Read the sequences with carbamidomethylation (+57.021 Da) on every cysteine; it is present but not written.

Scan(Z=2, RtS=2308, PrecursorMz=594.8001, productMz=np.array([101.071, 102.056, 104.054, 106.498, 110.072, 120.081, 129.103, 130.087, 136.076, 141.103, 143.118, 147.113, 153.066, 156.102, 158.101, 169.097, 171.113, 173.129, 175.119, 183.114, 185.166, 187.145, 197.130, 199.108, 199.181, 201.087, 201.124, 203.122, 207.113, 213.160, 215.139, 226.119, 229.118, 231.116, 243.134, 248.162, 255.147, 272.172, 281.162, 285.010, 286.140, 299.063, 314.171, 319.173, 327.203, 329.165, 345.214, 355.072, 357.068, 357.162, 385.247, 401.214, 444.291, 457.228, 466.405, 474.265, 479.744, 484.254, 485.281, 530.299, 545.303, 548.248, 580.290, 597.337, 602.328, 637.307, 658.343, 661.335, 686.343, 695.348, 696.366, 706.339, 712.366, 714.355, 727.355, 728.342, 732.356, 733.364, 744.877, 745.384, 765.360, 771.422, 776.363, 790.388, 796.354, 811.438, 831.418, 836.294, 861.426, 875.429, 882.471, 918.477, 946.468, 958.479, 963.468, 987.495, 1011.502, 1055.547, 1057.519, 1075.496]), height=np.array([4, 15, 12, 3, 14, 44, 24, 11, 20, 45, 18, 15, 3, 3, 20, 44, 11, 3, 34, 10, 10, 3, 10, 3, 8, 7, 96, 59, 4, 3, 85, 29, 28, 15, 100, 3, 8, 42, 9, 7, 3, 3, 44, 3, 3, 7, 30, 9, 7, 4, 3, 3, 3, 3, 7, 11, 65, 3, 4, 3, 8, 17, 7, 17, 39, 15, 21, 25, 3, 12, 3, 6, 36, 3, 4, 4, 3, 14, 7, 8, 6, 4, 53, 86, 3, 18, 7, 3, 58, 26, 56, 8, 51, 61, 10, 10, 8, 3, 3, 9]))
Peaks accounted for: 175.119 = y1 +R, 272.172 = y2 +P, 401.214 = y3 +E, 548.248 = y4 +M[Oxidation], 661.335 = y5 +L, 776.363 = y6 +D, 875.429 = y7 +V, 946.468 = y8 +A, 243.134 = b2 +LE, 314.171 = b3 +A, 255.147 = y2-NH3, 484.254 = y4-CH4SO, 597.337 = y5-CH4SO, 712.366 = y6-CH4SO, 882.471 = y8-CH4SO, 215.139 = a2, 286.140 = internal AVD, 102.056 = immonium E, 104.054 = immonium M
Likeliest peptide: LEAVDLM[Oxidation]EPR (confidence 99%)
Modifications: oxidation on M7
Elemental formula: C50H85N13O18S
Calculated monoisotopic mass: 1187.5856 Da
Cleavages seen: 8 of 9
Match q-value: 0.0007
Measured neutral mass: 1187.586 Da
Residues whose order the peaks leave open: L1-E2
Further peaks fit a co-eluting peptide: MVPAGMGAGLER/2 at m/z 594.80, with 231.116 = b2, 474.265 = y4, 545.303 = y5, 602.328 = y6, 733.364 = y7, 790.388 = y8, 861.426 = y9, 958.479 = y10

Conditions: This one is from Homo sapiens. Conditions of this sample: strain: K562; genotype: expressing GFP-RING1B; treatment: vehicle (DMSO); extract: GFP-Trap pull-down. Digested with trypsin. The mass spectrometer used was Q Exactive, with HCD as the fragmentation method.